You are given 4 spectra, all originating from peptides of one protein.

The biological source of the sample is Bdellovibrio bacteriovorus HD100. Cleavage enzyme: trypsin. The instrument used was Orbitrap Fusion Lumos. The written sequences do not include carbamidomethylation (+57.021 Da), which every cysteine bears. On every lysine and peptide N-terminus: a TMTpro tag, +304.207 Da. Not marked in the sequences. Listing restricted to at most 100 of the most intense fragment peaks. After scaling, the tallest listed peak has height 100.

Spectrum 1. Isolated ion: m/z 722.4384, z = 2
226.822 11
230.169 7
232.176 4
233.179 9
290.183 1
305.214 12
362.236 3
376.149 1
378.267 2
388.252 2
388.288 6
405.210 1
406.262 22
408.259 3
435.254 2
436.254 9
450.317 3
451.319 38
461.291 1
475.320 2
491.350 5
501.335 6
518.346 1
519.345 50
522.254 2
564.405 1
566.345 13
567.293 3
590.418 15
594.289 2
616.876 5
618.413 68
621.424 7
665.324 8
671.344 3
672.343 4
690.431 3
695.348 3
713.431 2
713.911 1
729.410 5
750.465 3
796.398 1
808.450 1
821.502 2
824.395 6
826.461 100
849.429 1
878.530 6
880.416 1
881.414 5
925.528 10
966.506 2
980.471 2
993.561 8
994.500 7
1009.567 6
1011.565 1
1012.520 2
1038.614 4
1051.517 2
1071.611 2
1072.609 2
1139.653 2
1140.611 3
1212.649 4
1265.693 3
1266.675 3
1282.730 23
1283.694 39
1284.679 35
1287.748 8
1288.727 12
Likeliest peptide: TLVPYDK (firm)
Ions assigned:
- y1+, 451.32
- y2+, 566.35
- y3+, 729.41
- y4+, 826.46
- y5+, 925.53
- y6+, 1038.61
- b1+, 406.26
- b2+, 519.35
- b3+, 618.41
- b5+, 878.53
- b6+, 993.56
- y4-H2O+, 808.45
- b2-H2O+, 501.34
- a1+, 378.27
- a2+, 491.35
- a3+, 590.42
- precursor-H2O++, 713.43
- int. PYD, 376.15
- cleaved tag, 305.21
Likely interfering peptide: MMGAEGLK, 2+, precursor 722.91. Ions: y2+ 564.41, b2+ 567.29, y3+ 621.42, y4+ 750.47, y5+ 821.50, b5+ 824.40, b6+ 881.41, b7+ 994.50, y7+ 1009.57

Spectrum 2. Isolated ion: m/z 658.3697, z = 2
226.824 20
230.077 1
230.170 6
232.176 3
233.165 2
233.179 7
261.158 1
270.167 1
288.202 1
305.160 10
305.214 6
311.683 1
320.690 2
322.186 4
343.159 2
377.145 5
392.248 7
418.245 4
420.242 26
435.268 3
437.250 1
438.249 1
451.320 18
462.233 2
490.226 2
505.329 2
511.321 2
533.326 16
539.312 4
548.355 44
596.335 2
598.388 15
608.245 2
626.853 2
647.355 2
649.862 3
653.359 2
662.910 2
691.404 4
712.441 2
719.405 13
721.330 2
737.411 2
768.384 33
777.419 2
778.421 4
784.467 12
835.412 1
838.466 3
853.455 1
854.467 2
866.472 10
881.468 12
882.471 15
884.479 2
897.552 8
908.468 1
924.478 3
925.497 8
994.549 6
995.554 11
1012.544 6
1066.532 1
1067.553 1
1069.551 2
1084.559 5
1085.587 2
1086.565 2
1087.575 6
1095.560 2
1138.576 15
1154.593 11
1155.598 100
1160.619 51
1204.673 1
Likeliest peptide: SFGGDILFR (firm)
Ions assigned:
- y2+, 322.19
- y3+, 435.27
- y4+, 548.36
- y7+, 777.42
- y8+, 924.48
- b1+, 392.25
- b2+, 539.31
- b3+, 596.34
- b4+, 653.36
- b5+, 768.38
- b6+, 881.47
- b7+, 994.55
- y2-NH3+, 305.16
- y3-NH3+, 418.25
- a2+, 511.32
- precursor-NH3++, 649.86
- int. GGD, 230.08
- int. GGDI, 343.16
- int. FGGD, 377.15
- cleaved tag, 305.21

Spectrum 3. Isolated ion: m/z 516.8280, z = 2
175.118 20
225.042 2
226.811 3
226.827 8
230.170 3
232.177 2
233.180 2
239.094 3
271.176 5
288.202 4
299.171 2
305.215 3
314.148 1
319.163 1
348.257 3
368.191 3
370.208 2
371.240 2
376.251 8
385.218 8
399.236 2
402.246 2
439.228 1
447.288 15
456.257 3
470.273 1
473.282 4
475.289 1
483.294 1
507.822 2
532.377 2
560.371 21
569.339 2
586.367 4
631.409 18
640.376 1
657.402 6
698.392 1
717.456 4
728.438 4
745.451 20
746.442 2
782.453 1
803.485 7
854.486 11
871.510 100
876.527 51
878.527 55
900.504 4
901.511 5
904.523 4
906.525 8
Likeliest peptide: AALANLR (firm)
Ions assigned:
- y1+, 175.12
- y2+, 288.20
- y3+, 402.25
- y4+, 473.28
- y5+, 586.37
- y6+, 657.40
- b1+, 376.25
- b2+, 447.29
- b3+, 560.37
- b4+, 631.41
- b5+, 745.45
- y2-NH3+, 271.18
- y3-NH3+, 385.22
- y4-NH3+, 456.26
- y5-NH3+, 569.34
- y6-NH3+, 640.38
- a1+, 348.26
- a3+, 532.38
- a5+, 717.46
- precursor-H2O++, 507.82
- int. LAN, 299.17
- int. ALAN, 370.21
- cleaved tag, 305.22

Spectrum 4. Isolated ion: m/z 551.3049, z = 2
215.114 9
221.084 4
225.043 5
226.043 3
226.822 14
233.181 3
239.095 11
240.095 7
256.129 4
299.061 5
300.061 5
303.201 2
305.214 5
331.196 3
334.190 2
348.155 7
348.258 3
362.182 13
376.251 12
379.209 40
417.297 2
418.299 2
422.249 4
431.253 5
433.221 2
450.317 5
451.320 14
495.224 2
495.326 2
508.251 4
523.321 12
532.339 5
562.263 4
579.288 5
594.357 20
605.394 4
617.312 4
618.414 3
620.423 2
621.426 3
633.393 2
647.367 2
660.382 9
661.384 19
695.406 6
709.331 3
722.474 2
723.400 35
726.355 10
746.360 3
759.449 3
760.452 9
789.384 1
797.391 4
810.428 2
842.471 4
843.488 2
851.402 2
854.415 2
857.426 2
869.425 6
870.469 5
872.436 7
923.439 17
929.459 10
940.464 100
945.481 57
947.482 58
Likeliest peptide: AFAEFGR (firm)
Ions assigned:
- y3+, 379.21
- y4+, 508.25
- y5+, 579.29
- y6+, 726.36
- b1+, 376.25
- b2+, 523.32
- b3+, 594.36
- b4+, 723.40
- b5+, 870.47
- y2-NH3+, 215.11
- y3-NH3+, 362.18
- y5-NH3+, 562.26
- y6-NH3+, 709.33
- a1+, 348.26
- a2+, 495.33
- a4+, 695.41
- a5+, 842.47
- int. FAE, 348.16
- int. FAEF, 495.22
- cleaved tag, 305.21

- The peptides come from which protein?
  Penicillin-binding protein 1A (mrcA, Q6MRC8).

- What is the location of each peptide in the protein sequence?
  TLVPYDK (72-78), AALANLR (109-115), SFGGDILFR (586-594), AFAEFGR (651-657).

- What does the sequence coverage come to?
  30 of 898 residues (3%).